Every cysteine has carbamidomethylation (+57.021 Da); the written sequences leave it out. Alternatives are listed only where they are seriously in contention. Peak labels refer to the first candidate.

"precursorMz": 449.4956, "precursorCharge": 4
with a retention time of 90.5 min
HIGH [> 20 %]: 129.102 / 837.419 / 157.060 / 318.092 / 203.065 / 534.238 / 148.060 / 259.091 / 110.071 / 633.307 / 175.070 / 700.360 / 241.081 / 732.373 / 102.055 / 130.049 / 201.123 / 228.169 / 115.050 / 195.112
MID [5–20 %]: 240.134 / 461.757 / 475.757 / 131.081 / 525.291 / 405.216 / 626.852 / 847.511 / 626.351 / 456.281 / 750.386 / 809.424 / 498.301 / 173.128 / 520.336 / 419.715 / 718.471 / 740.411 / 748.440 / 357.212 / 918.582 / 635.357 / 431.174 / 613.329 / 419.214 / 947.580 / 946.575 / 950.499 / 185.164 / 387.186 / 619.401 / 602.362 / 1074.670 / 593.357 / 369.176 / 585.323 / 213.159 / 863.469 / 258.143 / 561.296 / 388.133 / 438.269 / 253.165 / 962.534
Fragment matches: 102.055 imm(E); 110.071 imm(H); 130.049 y1-H2O+; 148.060 y1+; 173.128 a2+; 201.123 b2+; 259.091 y2-H2O+; 318.092 int SDD; 357.212 int VKE; 369.176 int KEE-H2O; 387.186 int KEE; 388.133 y3-H2O+; 431.174 b4+; 456.281 int VVKE; 475.757 b8++; 498.301 int DIIR; 520.336 int IIRH; 534.238 y4+; 561.296 y14+++; 626.351 y10++; 626.852 y10++ isotope; 633.307 y5+; 732.373 y6+; 740.411 y12++; 950.499 b8+
Call: ISDDIIRHIVVKEEE
Estimated confidence: confident
Modified residues: none
Formula: C78H131N21O27
Monoisotopic mass: 1793.9523 Da
Cleavages seen: 10 of 14
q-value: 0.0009
Source protein: Small ribosomal subunit protein bS6 (rpsF, P21468)
Position in protein: 81-95
Taxon: Bacillus subtilis
Measured neutral mass: 1793.953 Da

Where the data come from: Taxonomy: Bacillus subtilis subsp. subtilis str. 168. Experimental condition: strain: 168 trp+; material: cells (intracellular proteins); extract: Lys-C digest; method: Q Exactive, HCD. Fragmentation type: HCD.